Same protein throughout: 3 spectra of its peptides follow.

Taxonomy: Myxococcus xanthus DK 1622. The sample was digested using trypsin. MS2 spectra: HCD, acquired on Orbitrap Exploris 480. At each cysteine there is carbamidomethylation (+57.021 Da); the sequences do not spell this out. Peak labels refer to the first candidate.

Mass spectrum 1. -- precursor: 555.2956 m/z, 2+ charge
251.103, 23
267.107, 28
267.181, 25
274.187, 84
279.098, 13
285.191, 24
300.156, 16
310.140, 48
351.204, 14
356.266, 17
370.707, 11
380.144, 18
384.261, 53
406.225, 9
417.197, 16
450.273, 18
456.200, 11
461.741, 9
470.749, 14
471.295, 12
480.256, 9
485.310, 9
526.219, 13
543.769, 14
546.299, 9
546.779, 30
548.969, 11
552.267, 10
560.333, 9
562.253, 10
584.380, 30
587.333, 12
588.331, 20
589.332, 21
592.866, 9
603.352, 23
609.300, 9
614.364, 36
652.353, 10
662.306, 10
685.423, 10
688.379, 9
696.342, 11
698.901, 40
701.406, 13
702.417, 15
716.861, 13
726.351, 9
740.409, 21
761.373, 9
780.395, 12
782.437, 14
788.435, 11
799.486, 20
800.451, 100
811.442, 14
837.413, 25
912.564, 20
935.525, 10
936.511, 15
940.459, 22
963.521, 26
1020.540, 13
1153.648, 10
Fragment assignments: b3-H2O (267.181), b3 (285.191), y3 (310.140), a4 (356.266), TDY internal (380.144), b4 (384.261), SITD internal (417.197), b5 (471.295), y5 (526.219), p-H2O++ (546.299), p-NH3++ (546.779), b6 (584.380), b7 (685.423), b8-H2O (782.437), b8 (800.451), a9 (935.525), b9 (963.521), b10 (1020.540)
Best match: GKVVSITDYGA (prob. 0.99)

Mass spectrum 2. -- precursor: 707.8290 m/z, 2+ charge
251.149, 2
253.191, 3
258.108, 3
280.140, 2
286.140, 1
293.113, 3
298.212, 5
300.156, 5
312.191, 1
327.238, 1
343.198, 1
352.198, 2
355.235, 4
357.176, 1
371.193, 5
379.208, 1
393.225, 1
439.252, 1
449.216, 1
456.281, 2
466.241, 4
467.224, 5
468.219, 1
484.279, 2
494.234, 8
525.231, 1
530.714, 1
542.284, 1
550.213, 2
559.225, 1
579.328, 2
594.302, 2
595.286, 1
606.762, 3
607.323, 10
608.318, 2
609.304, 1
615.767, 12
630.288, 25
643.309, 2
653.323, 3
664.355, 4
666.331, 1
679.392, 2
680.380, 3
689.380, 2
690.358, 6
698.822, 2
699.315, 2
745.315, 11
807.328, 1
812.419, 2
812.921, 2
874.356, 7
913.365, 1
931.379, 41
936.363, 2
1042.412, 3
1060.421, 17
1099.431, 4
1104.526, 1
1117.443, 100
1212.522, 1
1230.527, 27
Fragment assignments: y2-H2O (293.113), b3 (298.212), IGE internal (300.156), a4 (327.238), b4 (355.235), IGEG internal (357.176), y3-H2O (449.216), a5 (456.281), y3 (467.224), b5 (484.279), y8++ (530.714), y9++ (559.225), y10-H2O++ (606.762), y10++ (615.767), y4 (630.288), p-H2O++ (698.822), p-NH3++ (699.315), y5 (745.315), y6 (874.356), y7-H2O (913.365), y7 (931.379), y8-H2O (1042.412), y8 (1060.421), y9-H2O (1099.431), b10 (1104.526), y9 (1117.443), y10-H2O (1212.522), y10 (1230.527)
Best match: ALIGEGEDYREY (prob. 0.99)

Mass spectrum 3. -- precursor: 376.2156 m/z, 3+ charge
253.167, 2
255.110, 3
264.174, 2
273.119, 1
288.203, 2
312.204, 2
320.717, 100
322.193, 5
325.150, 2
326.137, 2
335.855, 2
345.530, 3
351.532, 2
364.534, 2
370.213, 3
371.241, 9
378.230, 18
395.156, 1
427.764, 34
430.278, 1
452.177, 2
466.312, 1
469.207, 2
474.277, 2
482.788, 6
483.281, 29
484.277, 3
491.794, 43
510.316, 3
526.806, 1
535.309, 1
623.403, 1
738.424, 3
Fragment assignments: b3-H2O (255.110), y4++ (264.174), b3 (273.119), y5-NH3++ (312.204), y5++ (320.717), p-H2O+++ (370.213), y3 (371.241), y6++ (378.230), y7++ (427.764), IRPV internal (466.312), b5-H2O (469.207), y8-H2O++ (482.788), y8-NH3++ (483.281), y8++ (491.794), y4-NH3 (510.316), y9++ (535.309), y5-NH3 (623.403), y6-NH3 (738.424)
Best match: GSQVDIRPVR (prob. 0.99)

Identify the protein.
Small ribosomal subunit protein bS1 (rpsA, Q1D5U8).

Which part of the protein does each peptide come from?
GSQVDIRPVR (149-158), GKVVSITDYGA (298-308), ALIGEGEDYREY (537-548).

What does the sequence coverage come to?
Together they cover 33 out of 570 residues (6%).